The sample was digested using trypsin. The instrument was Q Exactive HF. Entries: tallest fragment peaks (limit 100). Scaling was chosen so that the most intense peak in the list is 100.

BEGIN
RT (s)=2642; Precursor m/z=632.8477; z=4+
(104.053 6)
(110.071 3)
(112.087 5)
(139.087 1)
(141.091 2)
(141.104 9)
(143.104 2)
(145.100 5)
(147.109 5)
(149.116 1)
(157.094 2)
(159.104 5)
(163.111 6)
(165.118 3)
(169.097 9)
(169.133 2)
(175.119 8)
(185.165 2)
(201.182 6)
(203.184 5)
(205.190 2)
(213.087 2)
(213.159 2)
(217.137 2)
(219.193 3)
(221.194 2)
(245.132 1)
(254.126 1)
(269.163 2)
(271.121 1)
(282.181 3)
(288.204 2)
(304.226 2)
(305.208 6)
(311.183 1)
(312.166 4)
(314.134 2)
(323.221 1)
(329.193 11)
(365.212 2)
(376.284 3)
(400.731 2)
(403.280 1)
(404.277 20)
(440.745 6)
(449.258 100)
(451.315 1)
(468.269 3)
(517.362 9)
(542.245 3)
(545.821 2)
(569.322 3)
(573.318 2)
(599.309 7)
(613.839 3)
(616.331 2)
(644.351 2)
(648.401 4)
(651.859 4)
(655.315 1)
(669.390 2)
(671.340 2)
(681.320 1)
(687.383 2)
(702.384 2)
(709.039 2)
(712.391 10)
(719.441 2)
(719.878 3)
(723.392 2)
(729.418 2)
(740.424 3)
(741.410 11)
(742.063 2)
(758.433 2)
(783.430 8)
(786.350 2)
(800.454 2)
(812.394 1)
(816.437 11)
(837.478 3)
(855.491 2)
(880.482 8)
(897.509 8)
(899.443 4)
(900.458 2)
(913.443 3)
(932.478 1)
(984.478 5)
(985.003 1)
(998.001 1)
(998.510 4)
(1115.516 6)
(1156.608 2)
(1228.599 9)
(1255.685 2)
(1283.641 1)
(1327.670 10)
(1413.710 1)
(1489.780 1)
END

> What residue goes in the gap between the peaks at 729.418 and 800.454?
Spacing 71.036 -> alanine (A), residue mass 71.037.

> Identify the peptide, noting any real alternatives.
[iTRAQ8plex]-VLMATNRPDTLDPALMRPGR 99%

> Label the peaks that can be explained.
104.053 = immonium M | 112.087 = immonium R-NH3 | 141.104 = internal PA-CO | 169.097 = internal PA | 175.119 = y1+ | 213.087 = internal PD | 217.137 = internal LM-CO | 245.132 = internal LM | 282.181 = internal PAL | 311.183 = y3-H2O+ | 312.166 = y3-NH3+ | 314.134 = internal PDT | 329.193 = y3+ | 365.212 = y6++ | 376.284 = a1+ | 400.731 = y7++ | 404.277 = b1+ | 440.745 = y8-NH3++ | 449.258 = y8++ | 468.269 = y4-NH3+ | 517.362 = b2+ | 542.245 = internal PDTLD | 545.821 = b7++ | 569.322 = internal PALMR | 599.309 = y5-NH3+ | 613.839 = y11++ | 616.331 = y5+ | 648.401 = b3+ | 651.859 = b9++ | 671.340 = y12++ | 702.384 = b10++ | 709.039 = y19+++ | 712.391 = y6-NH3+ | 719.441 = b4+ | 719.878 = y13++ | 729.418 = y6+ | 783.430 = y7-NH3+ | 800.454 = y7+ | 816.437 = b12++ | 880.482 = y8-NH3+ | 897.509 = y8+ | 932.478 = y17-NH3++ | 998.001 = y18-NH3++

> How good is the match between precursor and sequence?
With a calculated m/z of 632.8490, the error comes to -2.1 ppm.

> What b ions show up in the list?
b1, b2, b3, b4, b7, b9, b10 and b12.

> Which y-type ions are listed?
y1, y3, y5, y6, y7, y8, y11, y12, y13 and y19.